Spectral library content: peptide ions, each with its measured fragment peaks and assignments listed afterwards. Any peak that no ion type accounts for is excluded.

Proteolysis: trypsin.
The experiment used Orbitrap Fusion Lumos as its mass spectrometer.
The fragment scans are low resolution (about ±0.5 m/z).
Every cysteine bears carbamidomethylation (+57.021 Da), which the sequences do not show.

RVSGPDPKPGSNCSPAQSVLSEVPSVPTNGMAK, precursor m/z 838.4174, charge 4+
256.1;3 (b2)
406.2;3 (y4)
501.2;10 (y10++)
520.2;6 (y5)
608.5;12 (b18+++)
612.3;100 (b6)
613.3;33 (b6 isotope)
701.3;5 (y7-NH3)
718.3;51 (y7)
719.3;19 (y7 isotope)
720.5;35 (b14++)
804.4;10 (b16++)
817.4;9 (y8)
818.3;3 (y8 isotope)
868.4;14 (b17++)
912.1;16 (b18++)
961.6;3 (b19++)
1001.5;10 (y10)
1002.4;6 (y10 isotope)
Match confidence: 99%

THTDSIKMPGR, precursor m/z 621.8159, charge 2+
110.1;46 (H immonium)
158.1;3 (y1-NH3)
175.2;11 (y1)
215.1;4 (y2-NH3)
232.0;5 (y2)
239.1;9 (b2)
427.2;10 (a4)
455.1;13 (b4)
460.3;6 (y4)
571.2;10 (y10++ or y5-NH3)
588.3;12 (y5)
613.0;10 (prec-H2O++)
783.3;4 (b7)
788.4;100 (y7)
789.3;3 (y7 isotope)
Match confidence: 95%